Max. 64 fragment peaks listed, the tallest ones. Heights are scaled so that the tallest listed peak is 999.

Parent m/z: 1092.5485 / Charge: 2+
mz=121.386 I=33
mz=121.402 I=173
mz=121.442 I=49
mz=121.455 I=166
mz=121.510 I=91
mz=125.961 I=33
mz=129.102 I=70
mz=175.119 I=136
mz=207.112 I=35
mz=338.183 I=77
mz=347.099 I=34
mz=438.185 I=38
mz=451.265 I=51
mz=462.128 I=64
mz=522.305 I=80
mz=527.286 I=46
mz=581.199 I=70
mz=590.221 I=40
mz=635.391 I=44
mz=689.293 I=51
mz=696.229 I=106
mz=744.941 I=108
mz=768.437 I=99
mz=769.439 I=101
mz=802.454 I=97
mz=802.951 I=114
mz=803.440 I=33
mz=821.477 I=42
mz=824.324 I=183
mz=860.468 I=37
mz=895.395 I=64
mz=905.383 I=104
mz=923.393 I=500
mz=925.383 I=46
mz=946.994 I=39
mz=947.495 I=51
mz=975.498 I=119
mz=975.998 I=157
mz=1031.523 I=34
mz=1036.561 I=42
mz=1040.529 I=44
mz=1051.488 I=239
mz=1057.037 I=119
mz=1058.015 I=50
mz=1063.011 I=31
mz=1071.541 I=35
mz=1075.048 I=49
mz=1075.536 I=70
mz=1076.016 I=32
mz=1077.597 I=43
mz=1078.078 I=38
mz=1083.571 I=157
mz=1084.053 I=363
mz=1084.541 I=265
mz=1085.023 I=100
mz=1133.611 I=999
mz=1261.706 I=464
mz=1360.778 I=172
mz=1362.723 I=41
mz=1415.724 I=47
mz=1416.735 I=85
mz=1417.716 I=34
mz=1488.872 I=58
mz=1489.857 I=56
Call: AYGC(pam)DDKVKPSQWLAIYR
Confidence: 75%
Next best: anything else 25%
Measured neutral mass: 2183.082 Da
Marked peaks: 175.119 (y1), 338.183 (y2), 451.265 (y3), 522.305 (y4), 635.391 (y5), 821.477 (y6), 1036.561 (y8), 1133.611 (y9), 1261.706 (y10), 1360.778 (y11), 1488.872 (y12), 744.941 (y12++), 802.454 (y13++), 946.994 (y15++), 975.498 (y16++), 1057.037 (y17++), 581.199 (b5), 696.229 (b6), 824.324 (b7), 923.393 (b8), 1051.488 (b9), 905.383 (b8-H2O), 207.112 (a2), 895.395 (a8), 462.128 (int. GC(pam)DD), 802.951 (y13++ M+1), 947.495 (y15++ M+1), 975.998 (y16++ M+1)

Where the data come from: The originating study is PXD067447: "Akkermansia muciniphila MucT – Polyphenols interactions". The biological material was derived from Akkermansia muciniphila ATCC BAA-835. Recorded for this sample: strain: MucT (ATCC BAA-835); material: cells; medium: basal medium; treatment: vehicle control; time: 21 h. Digestion: trypsin. Peptides were fragmented with HCD and the spectra were recorded on Orbitrap Exploris 480.